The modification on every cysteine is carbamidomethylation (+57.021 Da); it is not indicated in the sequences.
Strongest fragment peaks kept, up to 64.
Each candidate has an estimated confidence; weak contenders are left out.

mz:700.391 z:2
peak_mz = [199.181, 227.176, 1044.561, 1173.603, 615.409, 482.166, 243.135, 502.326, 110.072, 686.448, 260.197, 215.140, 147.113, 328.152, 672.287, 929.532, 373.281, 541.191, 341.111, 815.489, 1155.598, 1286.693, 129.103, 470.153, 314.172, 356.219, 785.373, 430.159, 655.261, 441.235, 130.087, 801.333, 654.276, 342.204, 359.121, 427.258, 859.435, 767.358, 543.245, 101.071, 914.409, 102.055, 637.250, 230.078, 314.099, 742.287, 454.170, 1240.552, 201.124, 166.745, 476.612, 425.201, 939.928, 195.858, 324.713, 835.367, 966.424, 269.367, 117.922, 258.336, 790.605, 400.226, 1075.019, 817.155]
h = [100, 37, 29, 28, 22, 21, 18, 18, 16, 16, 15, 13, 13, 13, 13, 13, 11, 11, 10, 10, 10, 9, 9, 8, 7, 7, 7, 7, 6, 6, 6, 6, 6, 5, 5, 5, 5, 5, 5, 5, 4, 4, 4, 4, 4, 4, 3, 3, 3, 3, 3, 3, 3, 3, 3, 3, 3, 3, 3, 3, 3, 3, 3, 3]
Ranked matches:
#1 ILEN(deam)NEALELLK [98%]
Mods: deamidation on N4
Explained intensity: 69%
Bonds covered: 11 of 11
Protein's organism: Homo sapiens
Residues whose order the peaks leave open: none
Peaks accounted for: 147.113 (y1) | 260.197 (y2) | 373.281 (y3) | 502.326 (y4) | 615.409 (y5) | 686.448 (y6) | 815.489 (y7) | 929.532 (y8) | 1044.561 (y9) | 1173.603 (y10) | 1286.693 (y11) | 227.176 (b2) | 356.219 (b3) | 785.373 (b7) | 129.103 (y1-H2O) | 130.087 (y1-NH3) | 1155.598 (y10-H2O) | 767.358 (b7-H2O) | 199.181 (a2) | 215.140 (internal-LE-CO) | 230.078 (internal-N(deam)N) | 243.135 (internal-LE) | 314.172 (internal-EAL) | 341.111 (internal-EN(deam)N-H2O) | 359.121 (internal-EN(deam)N) | 427.258 (internal-ALEL) | 430.159 (internal-N(deam)NEA) | 102.055 (immonium E)

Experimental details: The origin of the sample is Homo sapiens. Sample conditions: clinical group: histologically normal; time: adult; material: heart; extract: basic reversed-phase peptide fractionation; method: basic reversed-phase fractionation, LTQ Orbitrap Velos; fraction: 26. Fragmentation was done with HCD.